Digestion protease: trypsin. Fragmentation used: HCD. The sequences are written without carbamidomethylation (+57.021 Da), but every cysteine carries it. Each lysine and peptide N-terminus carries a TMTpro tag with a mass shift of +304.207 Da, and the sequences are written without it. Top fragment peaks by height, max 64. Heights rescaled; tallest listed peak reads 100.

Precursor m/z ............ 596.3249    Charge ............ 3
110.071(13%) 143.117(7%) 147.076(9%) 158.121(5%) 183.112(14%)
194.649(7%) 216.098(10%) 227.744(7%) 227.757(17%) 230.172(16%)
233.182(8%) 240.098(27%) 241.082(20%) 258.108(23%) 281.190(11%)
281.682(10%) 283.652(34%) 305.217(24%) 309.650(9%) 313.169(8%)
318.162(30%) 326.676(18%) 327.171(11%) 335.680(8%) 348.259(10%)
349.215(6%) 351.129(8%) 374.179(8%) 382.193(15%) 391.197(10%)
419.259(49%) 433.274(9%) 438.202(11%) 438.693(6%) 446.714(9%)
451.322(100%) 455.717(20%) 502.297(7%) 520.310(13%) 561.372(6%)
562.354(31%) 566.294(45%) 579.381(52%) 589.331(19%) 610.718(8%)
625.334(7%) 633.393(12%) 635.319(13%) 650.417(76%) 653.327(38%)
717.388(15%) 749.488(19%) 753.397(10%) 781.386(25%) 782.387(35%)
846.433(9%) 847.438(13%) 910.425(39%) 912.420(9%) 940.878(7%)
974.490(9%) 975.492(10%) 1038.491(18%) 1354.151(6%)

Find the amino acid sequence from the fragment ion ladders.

The neutral mass calculated from the precursor m/z 596.3249 and charge 3+ is 1785.953 Da.

y ladder (C-terminus first), start = water + proton (19.018):
y1 451.322: +432.304 = K(+304.21)
y2 579.381: +128.059 = Q
y3 650.417: +71.036 = A
y4 749.488: +99.071 = V
Final y -> MH+: 1037.47 = a gap that this step does not resolve

The b series goes from the N-terminus, and its starting value is a proton (1.007):
b1 419.259: +418.252 = N with the terminal +304.21
b2 566.294: +147.035 = M(+15.99)
b3 653.327: +87.033 = S
b4 781.386: +128.059 = Q
b5 910.425: +129.039 = E
b6 1038.491: +128.066 = Q

Peptide matched to the spectrum: NM[Oxidation]SQEQVAQK, computed mass 1785.954 Da.

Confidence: high
Assignments:
451.322	y1 +K
579.381	y2 +Q
650.417	y3 +A
749.488	y4 +V
419.259	b1 +N
566.294	b2 +M[Oxidation]
653.327	b3 +S
781.386	b4 +Q
910.425	b5 +E
1038.491	b6 +Q
561.372	y2-H2O
562.354	y2-NH3
281.682	y2-NH3 2+
633.393	y3-NH3
502.297	b2-CH4SO
589.331	b3-CH4SO
635.319	b3-H2O
717.388	b4-CH4SO
846.433	b5-CH4SO
974.490	b6-CH4SO
625.334	a3
753.397	a4
216.098	SQ internal
240.098	QE-H2O internal
258.108	QE internal
305.217	tag ion
975.492	b6-CH4SO isotope